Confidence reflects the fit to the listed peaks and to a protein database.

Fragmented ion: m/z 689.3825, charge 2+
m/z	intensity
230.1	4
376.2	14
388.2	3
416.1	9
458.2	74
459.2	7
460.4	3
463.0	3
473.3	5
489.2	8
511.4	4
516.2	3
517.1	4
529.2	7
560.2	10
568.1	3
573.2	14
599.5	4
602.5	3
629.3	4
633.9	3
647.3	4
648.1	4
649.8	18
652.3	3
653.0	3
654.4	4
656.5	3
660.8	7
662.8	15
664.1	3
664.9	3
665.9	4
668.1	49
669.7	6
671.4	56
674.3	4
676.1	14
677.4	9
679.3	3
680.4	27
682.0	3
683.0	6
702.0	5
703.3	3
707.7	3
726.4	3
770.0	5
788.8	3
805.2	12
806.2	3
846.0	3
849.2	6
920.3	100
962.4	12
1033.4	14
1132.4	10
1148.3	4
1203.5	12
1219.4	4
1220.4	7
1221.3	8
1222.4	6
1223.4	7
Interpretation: (tmt)-GELFEDIVAR
Confidence: 99%
PTMs: a TMT 6/10/11-plex tag on the N-terminus | Formula: C59[13C]4H101N14[15N]O19 | Calculated mass: 1376.7503 Da | Mass error: +0.1 ppm | Residues whose order the peaks leave open: G1-E2
Ion assignments:
230.1	4	unknown
376.2	14	unknown
388.2	3	a2
416.1	9	b2
458.2	74	y4
459.2	7	y4 iso1
460.4	3	unknown
463.0	3	unknown
473.3	5	unknown
489.2	8	unknown
511.4	4	unknown
516.2	3	unknown
517.1	4	unknown
529.2	7	b3
560.2	10	unknown
568.1	3	unknown
573.2	14	y5
599.5	4	unknown
602.5	3	unknown
629.3	4	unknown
633.9	3	unknown
647.3	4	unknown
648.1	4	unknown
649.8	18	unknown
652.3	3	unknown
653.0	3	unknown
654.4	4	unknown
656.5	3	unknown
660.8	7	unknown
662.8	15	unknown
664.1	3	unknown
664.9	3	unknown
665.9	4	unknown
668.1	49	unknown
669.7	6	unknown
671.4	56	unknown
674.3	4	unknown
676.1	14	b4
677.4	9	unknown
679.3	3	unknown
680.4	27	precursor-H2O++
682.0	3	unknown
683.0	6	unknown
702.0	5	unknown
703.3	3	unknown
707.7	3	unknown
726.4	3	unknown
770.0	5	unknown
788.8	3	unknown
805.2	12	b5
806.2	3	b5 iso1
846.0	3	unknown
849.2	6	y7
920.3	100	b6
962.4	12	y8
1033.4	14	b7
1132.4	10	b8
1148.3	4	unknown
1203.5	12	b9
1219.4	4	unknown
1220.4	7	unknown
1221.3	8	unknown
1222.4	6	unknown
1223.4	7	unknown

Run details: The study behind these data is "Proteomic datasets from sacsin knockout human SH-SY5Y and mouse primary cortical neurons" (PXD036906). The sample comes from Mus musculus. The digesting enzyme was trypsin. Fragmentation: CID. Fragment masses are of low resolution, good to about 0.5 m/z.